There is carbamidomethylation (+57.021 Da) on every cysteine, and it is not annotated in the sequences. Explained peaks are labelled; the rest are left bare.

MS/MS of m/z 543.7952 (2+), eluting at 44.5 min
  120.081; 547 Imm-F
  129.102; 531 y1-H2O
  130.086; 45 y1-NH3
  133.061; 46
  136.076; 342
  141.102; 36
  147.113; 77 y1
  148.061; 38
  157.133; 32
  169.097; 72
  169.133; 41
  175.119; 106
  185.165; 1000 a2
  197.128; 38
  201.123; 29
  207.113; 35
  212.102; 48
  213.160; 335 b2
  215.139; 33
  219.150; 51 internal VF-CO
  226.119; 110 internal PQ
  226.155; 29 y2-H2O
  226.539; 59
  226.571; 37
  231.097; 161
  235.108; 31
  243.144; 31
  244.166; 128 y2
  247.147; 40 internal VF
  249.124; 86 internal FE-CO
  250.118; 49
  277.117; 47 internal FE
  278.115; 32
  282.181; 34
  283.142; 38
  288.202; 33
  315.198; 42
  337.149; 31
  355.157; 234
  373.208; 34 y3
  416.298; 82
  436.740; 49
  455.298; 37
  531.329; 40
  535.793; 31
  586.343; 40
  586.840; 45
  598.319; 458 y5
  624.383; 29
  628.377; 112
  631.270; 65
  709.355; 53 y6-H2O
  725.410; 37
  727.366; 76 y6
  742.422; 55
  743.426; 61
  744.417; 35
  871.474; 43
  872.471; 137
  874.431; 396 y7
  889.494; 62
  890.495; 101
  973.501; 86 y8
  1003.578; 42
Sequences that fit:
1. IVFEPQEPK: 99%
Modifications: none; Formula: C51H79N11O15; Precursor mass error: +0.1 ppm; Share of listed intensity explained: 59%; Source protein: Periplasmic protein involved in polysaccharide export (Ferpe_0100, H9U9R9); Protein's organism: Fervidobacterium pennivorans; Precursor neutral mass: 1085.576 Da
Probable co-eluting peptide: LVKNPAIFNPDKLR, charge 3, m/z 542.32; its peaks: y1 175.119, y2 288.202, y3 416.298, b4 455.298, y4 531.329, y5 628.377, y6 742.422, y7 889.494

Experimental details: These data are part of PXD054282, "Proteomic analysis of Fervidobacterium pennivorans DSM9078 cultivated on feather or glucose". In terms of species, the sample is from Fervidobacterium pennivorans DSM 9078. Sample conditions: strain: DSM 9078; genome: CP003260. The protease used was trypsin. Source instrument: Orbitrap Exploris 480.